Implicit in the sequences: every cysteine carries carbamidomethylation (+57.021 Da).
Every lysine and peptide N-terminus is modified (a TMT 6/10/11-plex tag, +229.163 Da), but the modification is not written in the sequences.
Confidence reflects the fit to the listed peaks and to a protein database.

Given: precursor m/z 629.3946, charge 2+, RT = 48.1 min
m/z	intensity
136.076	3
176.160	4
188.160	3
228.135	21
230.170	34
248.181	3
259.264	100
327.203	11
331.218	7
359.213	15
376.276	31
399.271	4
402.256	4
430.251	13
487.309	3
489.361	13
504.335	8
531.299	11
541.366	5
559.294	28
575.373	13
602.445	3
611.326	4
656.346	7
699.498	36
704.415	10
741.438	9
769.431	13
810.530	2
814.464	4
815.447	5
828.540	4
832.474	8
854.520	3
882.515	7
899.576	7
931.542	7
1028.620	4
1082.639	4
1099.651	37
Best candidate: EAEPLLK
Confidence: almost certain
Monoisotopic mass: 1256.7746 Da
Precursor error: +0.1 ppm
Intensity explained: 49%
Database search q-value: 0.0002
Protein: Methionine-binding lipoprotein MetQ (metQ, O32167)
Protein positions: 48-54
Species: Bacillus subtilis
Neutral mass: 1256.775 Da
Order not fixed by the main ion series: none
Fragment assignments: whole tag (230.170); a1 (331.218); b1 (359.213); y1 (376.276); a2 (402.256); b2 (430.251); y2 (489.361); a3 (531.299); b3 (559.294); y3 (602.445); b4 (656.346); y4 (699.498); a5 (741.438); b5 (769.431); y5-H2O (810.530); y5 (828.540); a6 (854.520); b6 (882.515); y6 (899.576)

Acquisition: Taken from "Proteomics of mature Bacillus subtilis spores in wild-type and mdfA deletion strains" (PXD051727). The specimen is from Bacillus subtilis PY79. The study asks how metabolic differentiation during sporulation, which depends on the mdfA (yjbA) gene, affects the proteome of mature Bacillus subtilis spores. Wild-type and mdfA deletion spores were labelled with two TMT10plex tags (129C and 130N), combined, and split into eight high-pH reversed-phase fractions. Conditions of this sample: strain: PY79; material: mature spores; extract: high pH reversed-phase peptide fraction; fraction: 2. Enzyme used for proteolysis: trypsin. Analysis was carried out on Orbitrap Fusion.